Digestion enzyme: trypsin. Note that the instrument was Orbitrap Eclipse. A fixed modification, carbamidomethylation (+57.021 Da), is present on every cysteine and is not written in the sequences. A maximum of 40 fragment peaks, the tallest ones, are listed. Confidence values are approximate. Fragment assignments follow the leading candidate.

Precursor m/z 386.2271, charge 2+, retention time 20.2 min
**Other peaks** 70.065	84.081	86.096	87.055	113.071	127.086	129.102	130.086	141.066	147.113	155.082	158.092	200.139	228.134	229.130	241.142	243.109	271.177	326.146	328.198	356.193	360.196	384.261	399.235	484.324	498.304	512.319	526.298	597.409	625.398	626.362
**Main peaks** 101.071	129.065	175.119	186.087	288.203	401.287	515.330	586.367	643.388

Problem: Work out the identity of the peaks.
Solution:
ion	m/z
y1	175.119
y2	288.203
y3	401.287
y4	515.330
y5	586.367
y6	643.388
b2	129.065
b3	186.087
y2-NH3	271.177
y3-NH3	384.261
y4-NH3	498.304
y6-NH3	626.362
a2	101.071
a3	158.092
int NI-CO	200.139
int NI	228.134
int GAN	243.109
int GANI	356.193
imm L/I	86.096
imm N	87.055

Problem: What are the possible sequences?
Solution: GAGANILR
Reliability: near certain, 99%